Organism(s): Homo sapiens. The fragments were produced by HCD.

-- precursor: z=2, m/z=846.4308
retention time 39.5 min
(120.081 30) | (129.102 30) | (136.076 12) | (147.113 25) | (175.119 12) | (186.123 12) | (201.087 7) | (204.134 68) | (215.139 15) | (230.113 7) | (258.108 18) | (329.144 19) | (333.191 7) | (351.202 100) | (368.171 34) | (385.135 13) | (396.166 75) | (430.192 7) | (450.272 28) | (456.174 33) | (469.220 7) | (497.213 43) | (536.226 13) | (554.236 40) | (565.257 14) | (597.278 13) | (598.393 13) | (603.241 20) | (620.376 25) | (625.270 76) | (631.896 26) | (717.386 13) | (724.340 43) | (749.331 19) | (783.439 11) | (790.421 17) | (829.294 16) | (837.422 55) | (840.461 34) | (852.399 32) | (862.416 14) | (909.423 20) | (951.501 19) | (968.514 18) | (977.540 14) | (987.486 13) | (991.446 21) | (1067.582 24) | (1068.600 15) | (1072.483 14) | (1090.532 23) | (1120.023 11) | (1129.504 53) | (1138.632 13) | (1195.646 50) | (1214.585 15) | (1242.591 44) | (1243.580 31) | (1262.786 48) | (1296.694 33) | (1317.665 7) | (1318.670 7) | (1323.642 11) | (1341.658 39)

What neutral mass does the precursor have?
Subtract 1.00728 from the m/z and multiply the result by 2: 1690.847 Da.

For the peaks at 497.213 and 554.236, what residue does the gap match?
They sit 57.023 apart, and that matches glycine (G) (residue mass 57.021).

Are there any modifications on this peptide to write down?
Yes. Reportable: cyclisation to pyroglutamate on the N-terminus.

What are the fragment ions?
120.081 = immonium F; 129.102 = y1-H2O; 136.076 = immonium Y; 147.113 = y1; 186.123 = y2-H2O; 204.134 = y2; 230.113 = int(TGA); 333.191 = y3-H2O; 351.202 = y3; 368.171 = a3; 396.166 = b3; 450.272 = y4; 469.220 = a4; 497.213 = b4; 536.226 = b5-H2O; 554.236 = b5; 565.257 = b11(2+); 597.278 = a6; 620.376 = y6; 625.270 = b6; 717.386 = y14(2+); 724.340 = b7; 783.439 = y7; 837.422 = p-H2O(2+); 840.461 = y8; 852.399 = b8; 909.423 = b9; 951.501 = y9-NH3; 968.514 = y9; 1067.582 = y10; 1072.483 = b10; 1129.504 = b11; 1138.632 = y11; 1195.646 = y12; 1242.591 = b12; 1296.694 = y13; 1323.642 = b13-H2O; 1341.658 = b13

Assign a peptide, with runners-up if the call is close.
(pyro)-QFHTGAVQGYGLVFGK
ID confidence: confident

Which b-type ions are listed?
b3, b4, b5, b6, b7, b8, b9, b10, b11, b12 and b13.

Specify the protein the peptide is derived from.
Tensin-3 (TNS3, Q68CZ2), residues 261 to 276.